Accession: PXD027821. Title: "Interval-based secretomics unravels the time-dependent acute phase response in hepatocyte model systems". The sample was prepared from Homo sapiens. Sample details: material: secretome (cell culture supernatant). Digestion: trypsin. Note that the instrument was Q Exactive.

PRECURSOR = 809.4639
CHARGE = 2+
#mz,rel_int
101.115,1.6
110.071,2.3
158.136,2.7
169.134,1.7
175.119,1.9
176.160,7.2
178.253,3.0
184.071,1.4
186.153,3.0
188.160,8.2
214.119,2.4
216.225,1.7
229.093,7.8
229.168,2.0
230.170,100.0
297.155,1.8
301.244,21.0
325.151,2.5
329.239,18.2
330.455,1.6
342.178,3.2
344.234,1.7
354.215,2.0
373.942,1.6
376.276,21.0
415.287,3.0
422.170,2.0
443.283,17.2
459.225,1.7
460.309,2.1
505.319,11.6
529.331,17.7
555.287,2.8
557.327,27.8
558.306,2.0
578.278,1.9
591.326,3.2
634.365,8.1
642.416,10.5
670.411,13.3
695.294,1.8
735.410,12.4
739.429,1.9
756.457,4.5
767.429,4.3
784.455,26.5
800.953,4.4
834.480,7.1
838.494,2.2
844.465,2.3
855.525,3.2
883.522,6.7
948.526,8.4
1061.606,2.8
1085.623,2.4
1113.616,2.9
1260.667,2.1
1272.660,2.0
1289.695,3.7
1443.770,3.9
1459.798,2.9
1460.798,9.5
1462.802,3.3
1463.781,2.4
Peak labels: 376.276 is y1 | 505.319 is y2 | 634.365 is y3 | 735.410 is y4 | 834.480 is y5 | 948.526 is y6 | 1061.606 is y7 | 1289.695 is y9 | 329.239 is b1 | 443.283 is b2 | 557.327 is b3 | 670.411 is b4 | 784.455 is b5 | 883.522 is b6 | 1113.616 is b8 | 1272.660 is y9-NH3 | 767.429 is b5-NH3 | 301.244 is a1 | 415.287 is a2 | 529.331 is a3 | 642.416 is a4 | 756.457 is a5 | 855.525 is a6 | 1085.623 is a8 | 800.953 is precursor-NH3++ | 214.119 is NV internal | 229.093 is NN internal | 342.178 is NNL internal | 230.170 is cleaved tag
Suggested sequence: (+229.16)-VNNLNVTEEK(+229.16)
Estimated probability: 99%
PTMs: a TMT 6/10/11-plex tag on the N-terminus and a TMT 6/10/11-plex tag on K10
Chemical formula: C64[13C]8H122N16[15N]2O23
Precursor error: -0.4 ppm
Explained intensity: 80%
Backbone bonds with an ion: 9 of 9
Protein: Superoxide dismutase [Mn], mitochondrial (SOD2, P04179)
Residues: 59-68
Taxon: Homo sapiens
Specificity: one end was not made by the enzyme
Stretches of unproven order: none